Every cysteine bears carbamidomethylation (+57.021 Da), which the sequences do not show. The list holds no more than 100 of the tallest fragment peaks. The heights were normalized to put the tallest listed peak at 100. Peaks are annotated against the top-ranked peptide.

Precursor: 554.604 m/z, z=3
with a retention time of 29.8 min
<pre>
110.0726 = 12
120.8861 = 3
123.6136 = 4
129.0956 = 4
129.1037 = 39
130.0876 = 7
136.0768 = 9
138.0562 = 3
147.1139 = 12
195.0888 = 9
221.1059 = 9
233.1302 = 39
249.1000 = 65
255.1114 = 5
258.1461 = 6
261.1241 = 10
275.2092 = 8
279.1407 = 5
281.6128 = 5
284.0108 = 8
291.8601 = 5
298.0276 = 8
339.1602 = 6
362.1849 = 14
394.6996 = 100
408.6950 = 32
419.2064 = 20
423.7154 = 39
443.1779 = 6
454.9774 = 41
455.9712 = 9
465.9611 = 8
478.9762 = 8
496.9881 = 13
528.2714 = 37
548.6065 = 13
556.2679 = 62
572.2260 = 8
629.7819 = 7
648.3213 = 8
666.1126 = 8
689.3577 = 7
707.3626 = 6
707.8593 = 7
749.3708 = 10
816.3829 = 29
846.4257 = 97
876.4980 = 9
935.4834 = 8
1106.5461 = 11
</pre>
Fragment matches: 147.1139 [y1], 275.2092 [y2], 648.3213 [y5], 749.3708 [y6], 846.4257 [y7], 423.7154 [y7++], 1106.5461 [y9], 707.3626 [y12++], 249.1000 [b2], 362.1849 [b3], 419.2064 [b4], 556.2679 [b5], 816.3829 [b7], 408.6950 [b7++], 629.7819 [b11++], 129.1037 [y1-H2O], 130.0876 [y1-NH3], 221.1059 [a2], 528.2714 [a5], 548.6065 [p-H2O+++], 195.0888 [internal GH], 233.1302 [internal PY-CO], 258.1461 [internal EK], 261.1241 [internal PY], 443.1779 [internal PTED], 572.2260 [internal PTEDE], 110.0726 [imm H], 136.0768 [imm Y], 707.8593 [y12++ M+1]
Candidate sequences:
- [Gln->pyro-Glu]-QHIGHPYPTEDEKK | 0.99
Calculated monoisotopic mass: 1660.7845 Da | Bond coverage: 10 of 13 | Protein's organism: Homo sapiens | Measured neutral mass: 1660.790 Da | Order taken from the database: Q1-H2, P6-Y7, E10-D11

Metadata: Source species: Homo sapiens. The data were collected using HCD fragmentation.